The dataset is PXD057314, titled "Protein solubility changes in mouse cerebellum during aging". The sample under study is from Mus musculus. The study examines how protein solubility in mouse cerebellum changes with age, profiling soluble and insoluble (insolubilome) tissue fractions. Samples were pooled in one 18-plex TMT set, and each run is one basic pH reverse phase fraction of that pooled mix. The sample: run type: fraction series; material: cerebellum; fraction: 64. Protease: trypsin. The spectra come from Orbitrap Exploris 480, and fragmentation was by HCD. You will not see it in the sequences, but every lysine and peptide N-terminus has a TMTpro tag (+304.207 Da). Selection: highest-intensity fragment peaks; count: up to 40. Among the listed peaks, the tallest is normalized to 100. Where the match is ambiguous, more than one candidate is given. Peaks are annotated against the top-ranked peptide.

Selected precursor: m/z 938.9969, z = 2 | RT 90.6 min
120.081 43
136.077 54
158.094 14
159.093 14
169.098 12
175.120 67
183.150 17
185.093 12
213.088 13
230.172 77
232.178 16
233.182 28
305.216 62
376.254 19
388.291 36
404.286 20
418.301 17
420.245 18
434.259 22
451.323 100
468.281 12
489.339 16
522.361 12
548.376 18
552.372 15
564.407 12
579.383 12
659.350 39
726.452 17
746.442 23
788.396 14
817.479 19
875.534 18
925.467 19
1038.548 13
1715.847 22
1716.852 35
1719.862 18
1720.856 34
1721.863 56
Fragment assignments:
y1-NH3 158.094
imm. W 159.093
y1 175.120
whole tag 305.216
y6 659.350
y7 788.396
ID: GWLEAVEEPTQTGR
Conf.: tentative, 60%
Measured neutral mass: 1875.979 Da